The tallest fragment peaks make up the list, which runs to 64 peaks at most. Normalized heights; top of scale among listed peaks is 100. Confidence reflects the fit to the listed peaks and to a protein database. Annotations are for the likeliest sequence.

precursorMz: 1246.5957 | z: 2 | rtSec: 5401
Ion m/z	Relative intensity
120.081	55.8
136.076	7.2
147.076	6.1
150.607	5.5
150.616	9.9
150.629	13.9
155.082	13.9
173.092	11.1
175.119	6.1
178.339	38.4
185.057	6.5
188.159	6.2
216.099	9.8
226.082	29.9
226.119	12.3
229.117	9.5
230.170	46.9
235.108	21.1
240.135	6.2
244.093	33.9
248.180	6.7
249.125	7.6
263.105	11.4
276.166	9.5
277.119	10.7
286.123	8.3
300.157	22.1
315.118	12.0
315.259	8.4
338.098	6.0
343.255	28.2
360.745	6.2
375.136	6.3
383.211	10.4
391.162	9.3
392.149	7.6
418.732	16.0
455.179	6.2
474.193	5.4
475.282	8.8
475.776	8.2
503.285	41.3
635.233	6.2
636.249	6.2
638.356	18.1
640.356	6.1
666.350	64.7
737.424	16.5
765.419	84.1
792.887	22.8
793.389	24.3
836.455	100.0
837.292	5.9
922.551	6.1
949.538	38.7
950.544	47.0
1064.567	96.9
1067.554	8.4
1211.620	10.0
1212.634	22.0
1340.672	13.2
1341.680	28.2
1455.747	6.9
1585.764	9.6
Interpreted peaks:
ion	m/z
b5	836.455
b7	1064.567
b4	765.419
b3	666.350
imm. F	120.081
whole tag	230.170
b2	503.285
b6	949.538
b1	343.255
internal ALD	300.157
internal DF-CO	235.108
a3	638.356
a4	737.424
b9	1340.672
internal DF	263.105
internal FE	277.119
internal LD	229.117
a1	315.259
internal FE-CO	249.125
imm. Y	136.076
Top candidate: [TMT6plex]-LC[Carbamidomethyl]YVALDFEQEM[Oxidation]VRAAASSS
Estimated confidence: moderate
Observed mass: 2491.177 Da

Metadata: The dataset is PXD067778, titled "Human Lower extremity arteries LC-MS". The sample is from Homo sapiens. Sample conditions: material: lower extremity artery. Digestion protease: trypsin. Acquisition details: instrument TripleTOF 5600, fragmentation HCD.